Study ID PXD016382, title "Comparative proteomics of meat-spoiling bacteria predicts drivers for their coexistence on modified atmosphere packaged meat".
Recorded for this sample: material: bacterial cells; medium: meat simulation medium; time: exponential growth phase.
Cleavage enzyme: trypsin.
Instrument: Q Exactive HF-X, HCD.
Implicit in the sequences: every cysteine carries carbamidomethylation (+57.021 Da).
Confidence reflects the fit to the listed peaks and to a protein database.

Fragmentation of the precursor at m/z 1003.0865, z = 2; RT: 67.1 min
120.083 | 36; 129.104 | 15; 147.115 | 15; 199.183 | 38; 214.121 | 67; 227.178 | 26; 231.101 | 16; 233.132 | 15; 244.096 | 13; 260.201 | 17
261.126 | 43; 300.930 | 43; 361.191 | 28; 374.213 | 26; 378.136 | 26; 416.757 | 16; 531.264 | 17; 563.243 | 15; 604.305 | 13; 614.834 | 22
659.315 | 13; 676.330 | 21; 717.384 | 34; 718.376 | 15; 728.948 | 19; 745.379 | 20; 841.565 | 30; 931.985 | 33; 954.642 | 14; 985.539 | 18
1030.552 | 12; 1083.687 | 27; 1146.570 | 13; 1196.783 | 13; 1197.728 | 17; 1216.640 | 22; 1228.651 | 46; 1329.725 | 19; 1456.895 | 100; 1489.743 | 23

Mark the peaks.
120.083: imm. F
129.104: y1-H2O
147.115: y1
214.121: b2
260.201: y2
361.191: b3
374.213: int(PYL)
531.264: b5-H2O
728.948: y13²⁺
841.565: y8
954.642: y9
1083.687: y10
1196.783: y11
1456.895: y13

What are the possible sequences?
VNFSTPYLEIGQAIIVLK
Confidence: confident

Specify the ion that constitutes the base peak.
The annotation at m/z 1456.895 is y13, which stands for the last 13 residues (PYLEIGQAIIVLK), charge 1+.